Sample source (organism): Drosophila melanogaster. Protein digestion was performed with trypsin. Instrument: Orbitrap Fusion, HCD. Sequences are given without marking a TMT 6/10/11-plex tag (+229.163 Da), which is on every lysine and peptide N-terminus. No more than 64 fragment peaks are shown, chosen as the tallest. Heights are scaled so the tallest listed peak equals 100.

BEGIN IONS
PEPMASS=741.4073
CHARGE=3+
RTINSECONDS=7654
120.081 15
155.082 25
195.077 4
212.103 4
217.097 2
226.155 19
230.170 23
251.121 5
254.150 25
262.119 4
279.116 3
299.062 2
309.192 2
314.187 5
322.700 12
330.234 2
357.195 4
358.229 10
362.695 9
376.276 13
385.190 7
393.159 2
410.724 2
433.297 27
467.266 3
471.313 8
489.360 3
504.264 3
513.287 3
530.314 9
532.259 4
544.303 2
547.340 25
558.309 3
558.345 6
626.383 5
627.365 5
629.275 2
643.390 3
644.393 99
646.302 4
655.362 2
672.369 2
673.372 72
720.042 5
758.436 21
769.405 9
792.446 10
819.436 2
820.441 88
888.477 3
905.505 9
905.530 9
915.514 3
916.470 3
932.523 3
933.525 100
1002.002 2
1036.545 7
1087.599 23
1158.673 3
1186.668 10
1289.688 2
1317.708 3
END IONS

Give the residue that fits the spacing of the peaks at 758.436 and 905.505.
Gap 147.069: phenylalanine (F), residue mass 147.068.

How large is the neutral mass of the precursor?
2221.200 Da, which is the difference m/z − 1.00728 multiplied by 3.

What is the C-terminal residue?
K (lysine).

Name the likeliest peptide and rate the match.
QLSDFLPGVMFNPNGK (confidence 99%)

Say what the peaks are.
ion	m/z
immonium F	120.081
internal-PG	155.082
internal-NP	212.103
intact tag	230.170
internal-MF-CO	251.121
internal-PGV	254.150
internal-FN	262.119
internal-MF	279.116
y4-NH3^2+	314.187
y4^2+	322.700
a1	330.234
b1	358.229
y1	376.276
internal-PGVM	385.190
internal-MFN	393.159
y2	433.297
b2	471.313
y3-NH3	530.314
internal-PGVMF	532.259
y3	547.340
b3	558.345
y4-H2O	626.383
y4-NH3	627.365
y4	644.393
internal-PGVMFN	646.302
b4-H2O	655.362
b4	673.372
y5	758.436
a5	792.446
b5	820.441
y6-NH3	888.477
y6	905.505
a6	905.530
b6-H2O	915.514
b6	933.525
y7	1036.545
b8	1087.599
a9	1158.673
b9	1186.668
y10	1289.688
b10	1317.708

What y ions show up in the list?
y1, y2, y3, y4, y5, y6, y7 and y10.

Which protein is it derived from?
Man(5)GlcNAc(2)-PP-dolichol translocation protein RFT1 (CG3149, Q9Y123), residues 244 to 259.

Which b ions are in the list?
b1, b2, b3, b4, b5, b6, b8, b9 and b10.

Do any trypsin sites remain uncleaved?
Zero.